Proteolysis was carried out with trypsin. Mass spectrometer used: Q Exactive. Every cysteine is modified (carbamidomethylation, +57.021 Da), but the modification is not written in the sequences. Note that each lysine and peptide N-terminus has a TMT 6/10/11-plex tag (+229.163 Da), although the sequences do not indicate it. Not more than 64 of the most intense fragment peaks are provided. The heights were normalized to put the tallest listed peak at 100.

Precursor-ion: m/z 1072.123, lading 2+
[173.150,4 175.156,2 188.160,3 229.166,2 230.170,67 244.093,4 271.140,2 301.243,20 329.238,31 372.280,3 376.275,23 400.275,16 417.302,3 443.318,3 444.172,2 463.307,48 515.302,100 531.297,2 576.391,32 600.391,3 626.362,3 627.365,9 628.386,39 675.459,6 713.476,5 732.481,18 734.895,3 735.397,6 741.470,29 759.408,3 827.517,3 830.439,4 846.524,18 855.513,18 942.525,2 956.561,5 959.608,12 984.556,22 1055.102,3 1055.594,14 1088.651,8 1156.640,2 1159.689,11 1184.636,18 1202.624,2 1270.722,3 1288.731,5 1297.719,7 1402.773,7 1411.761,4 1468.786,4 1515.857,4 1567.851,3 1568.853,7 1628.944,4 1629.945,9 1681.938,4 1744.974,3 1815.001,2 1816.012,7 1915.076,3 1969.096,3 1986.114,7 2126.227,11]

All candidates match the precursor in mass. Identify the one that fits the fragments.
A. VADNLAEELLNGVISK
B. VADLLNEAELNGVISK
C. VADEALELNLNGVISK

B. Matched b and y ions per candidate: 18 for A, 27 for B and 17 for C.

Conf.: high, 99%
Peak assignments: {"515.302": "b3", "230.170": "whole tag", "463.307": "y2", "628.386": "b4", "576.391": "y3", "329.238": "b1", "741.470": "b5", "376.275": "y1", "984.556": "b7", "301.243": "a1", "732.481": "y5", "846.524": "y6", "855.513": "b6", "1184.636": "b9", "400.275": "b2", "1055.594": "b8", "959.608": "y7", "1159.689": "y9", "1088.651": "y8", "1402.773": "y11", "1297.719": "b10", "675.459": "y4", "713.476": "a5", "1288.731": "y10", "956.561": "a7", "1515.857": "y12", "1628.944": "y13", "1468.786": "b12", "244.093": "internal-NE", "1411.761": "b11", "1567.851": "b13", "600.391": "a4", "372.280": "a2", "827.517": "a6", "1270.722": "y10-H2O", "1156.640": "a9", "444.172": "internal-NEAE", "271.140": "internal-NGV", "1815.001": "y15"}